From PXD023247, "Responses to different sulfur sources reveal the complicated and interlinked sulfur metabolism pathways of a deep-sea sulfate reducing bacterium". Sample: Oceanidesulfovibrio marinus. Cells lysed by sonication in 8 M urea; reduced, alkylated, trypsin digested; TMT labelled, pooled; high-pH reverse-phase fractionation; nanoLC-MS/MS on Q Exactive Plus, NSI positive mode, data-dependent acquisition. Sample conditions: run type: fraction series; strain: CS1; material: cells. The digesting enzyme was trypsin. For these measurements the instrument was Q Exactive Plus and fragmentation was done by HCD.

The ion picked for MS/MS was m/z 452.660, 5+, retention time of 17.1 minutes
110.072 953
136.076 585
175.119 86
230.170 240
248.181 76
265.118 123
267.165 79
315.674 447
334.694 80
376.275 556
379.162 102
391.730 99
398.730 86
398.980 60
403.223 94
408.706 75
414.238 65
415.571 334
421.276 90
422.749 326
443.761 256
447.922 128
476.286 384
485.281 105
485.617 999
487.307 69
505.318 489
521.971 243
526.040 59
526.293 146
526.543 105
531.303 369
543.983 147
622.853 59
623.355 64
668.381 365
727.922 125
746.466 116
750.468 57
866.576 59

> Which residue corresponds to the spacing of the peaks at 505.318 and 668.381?
Difference 163.063, in line with tyrosine (Y) (residue mass 163.063).

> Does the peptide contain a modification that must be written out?
Yes, this peptide has a TMT 6/10/11-plex tag on the N-terminus, a TMT 6/10/11-plex tag on K7 and a TMT 6/10/11-plex tag on K13.

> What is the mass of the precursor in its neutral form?
Computed: 2258.264 Da. Method: (m/z − 1.00728) × 5.

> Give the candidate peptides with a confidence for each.
[TMT6plex]-REDGEAK[TMT6plex]PLHYEK[TMT6plex] 0.99

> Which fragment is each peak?
ion	m/z
b9^3	485.617
immonium H	110.072
immonium Y	136.076
y1	376.275
y2	505.318
b3^2	315.674
b10^3	531.303
y3	668.381
b7^3	415.571
intact tag	230.170
y10^3	543.983
b8^3	447.922
b9^2	727.922
y4^2	403.223
y3^2	334.694
b5^2	408.706
y2-18	487.307
b7^2 M+1	623.355
b7^2	622.853

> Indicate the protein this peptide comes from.
Transketolase (E8L03_20690, A0ABX6NNI3), residues 299 to 311; it is shared, with other genes numbering 1.